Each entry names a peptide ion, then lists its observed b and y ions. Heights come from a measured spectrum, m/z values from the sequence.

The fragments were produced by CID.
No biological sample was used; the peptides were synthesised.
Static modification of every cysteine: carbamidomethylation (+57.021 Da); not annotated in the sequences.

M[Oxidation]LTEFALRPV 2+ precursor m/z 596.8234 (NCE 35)
215.139|34 (y2); 261.127|12 (b2); 362.174|5 (b3); 371.240|32 (y3); 466.764|1 (y8^2+); 484.324|17 (y4); 489.758|39 (b8^2+); 491.217|7 (b4); 523.306|3 (y9^2+); 538.284|12 (b9^2+)
555.361|18 (y5); 638.285|5 (b5); 702.430|19 (y6); 709.323|7 (b6); 822.407|17 (b7); 831.472|16 (y7); 932.520|26 (y8); 978.508|100 (b8); 1075.560|2 (b9)

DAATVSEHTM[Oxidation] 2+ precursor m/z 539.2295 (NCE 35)
166.053|2 (y1); 187.071|12 (b2); 258.108|19 (b3); 267.101|4 (y2); 359.156|31 (b4); 360.155|5 (y6^2+); 404.160|10 (y3); 410.679|4 (y7^2+); 446.197|40 (y8^2+); 456.707|4 (b9^2+)
458.225|19 (b5); 481.716|2 (y9^2+); 533.202|1 (y4); 620.234|100 (y5); 674.299|2 (b7); 719.303|67 (y6); 811.358|5 (b8); 820.351|56 (y7); 891.388|16 (y8); 912.406|5 (b9)

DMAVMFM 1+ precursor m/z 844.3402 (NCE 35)
247.075|4 (b2); 297.127|3 (y2); 318.112|15 (b3); 417.180|22 (b4); 428.167|10 (y3); 527.236|2 (y4); 548.221|35 (b5); 598.273|6 (y5); 695.289|100 (b6)

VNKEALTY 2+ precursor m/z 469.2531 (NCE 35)
182.081|66 (y1); 214.119|23 (b2); 283.129|100 (y2); 342.214|5 (b3); 378.716|18 (b7^2+); 396.213|27 (y3); 419.719|9 (y7^2+); 542.293|32 (b5); 596.293|12 (y5); 655.377|89 (b6)
724.388|88 (y6); 756.425|100 (b7); 838.430|30 (y7)

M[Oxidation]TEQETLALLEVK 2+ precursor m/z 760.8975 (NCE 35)
246.181|18 (y2); 249.090|22 (b2); 375.224|41 (y3); 378.133|19 (b3); 443.784|4 (y8^2+); 488.308|87 (y4); 506.192|14 (b4); 508.305|3 (y9^2+); 572.335|4 (y10^2+); 601.392|72 (y5)
635.234|29 (b5); 636.856|4 (y11^2+); 672.429|94 (y6); 687.380|3 (y12^2+); 736.282|15 (b6); 785.513|45 (y7); 849.366|18 (b7); 886.561|89 (y8); 920.403|32 (b8); 1015.603|100 (y9)
1033.487|35 (b9); 1143.662|79 (y10); 1146.571|31 (b10); 1272.705|46 (y11); 1275.614|17 (b11); 1373.752|6 (y12); 1374.682|14 (b12)

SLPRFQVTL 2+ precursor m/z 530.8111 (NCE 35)
201.123|11 (b2); 233.150|21 (y2); 332.218|5 (y3); 365.206|5 (b6^2+); 382.227|1 (y6^2+); 414.740|2 (b7^2+); 430.753|100 (y7^2+); 454.277|2 (b4); 460.277|2 (y4); 465.264|79 (b8^2+)
487.295|5 (y8^2+); 601.346|2 (b5); 607.345|2 (y5); 729.404|16 (b6); 828.473|33 (b7); 860.499|41 (y7); 929.520|7 (b8)

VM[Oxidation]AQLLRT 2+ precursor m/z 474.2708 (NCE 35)
247.111|25 (b2); 251.671|1 (y4^2+); 276.167|29 (y2); 318.148|11 (b3); 389.251|36 (y3); 414.742|95 (b7^2+); 424.737|13 (y7^2+); 446.207|10 (b4); 502.335|20 (y4); 559.291|8 (b5)
630.393|21 (y5); 672.375|12 (b6); 701.430|100 (y6); 828.476|4 (b7); 848.466|5 (y7)